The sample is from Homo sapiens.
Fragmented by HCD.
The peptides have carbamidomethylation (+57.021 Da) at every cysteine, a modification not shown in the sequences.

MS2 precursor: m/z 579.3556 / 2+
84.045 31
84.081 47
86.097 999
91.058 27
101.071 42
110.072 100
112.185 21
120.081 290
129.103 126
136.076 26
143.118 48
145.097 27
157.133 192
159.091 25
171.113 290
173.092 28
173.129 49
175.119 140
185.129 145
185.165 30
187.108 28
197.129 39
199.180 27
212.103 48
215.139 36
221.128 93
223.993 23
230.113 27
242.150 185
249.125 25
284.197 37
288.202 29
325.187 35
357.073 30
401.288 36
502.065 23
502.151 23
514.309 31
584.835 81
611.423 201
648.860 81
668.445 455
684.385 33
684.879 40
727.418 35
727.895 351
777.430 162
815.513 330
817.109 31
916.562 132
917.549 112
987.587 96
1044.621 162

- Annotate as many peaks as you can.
  86.097 [Imm-L/I], 120.081 [Imm-F], 143.118 [a2], 145.097 [internal AT-CO], 171.113 [b2], 173.092 [internal AT], 175.119 [y1], 212.103 [internal GAT-H2O], 221.128 [internal TF-CO], 230.113 [internal GAT], 242.150 [b3], 249.125 [internal TF], 288.202 [y2], 325.187 [b4-H2O], 401.288 [y3], 611.423 [y5], 668.445 [y6], 815.513 [y7], 916.562 [y8], 1044.621 [y10]

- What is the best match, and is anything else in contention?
  LGATFGPLLLR (prob. 0.99)

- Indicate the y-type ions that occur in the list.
  y1, y2, y3, y5, y6, y7, y8 and y10.

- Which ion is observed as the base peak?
  The ion observed at m/z 86.097 is Imm-L/I. It represents the immonium ion of leucine or isoleucine.

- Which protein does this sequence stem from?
  Phosphatidylinositol 3-kinase regulatory subunit beta (PIK3R2, O00459), residues 246 to 256.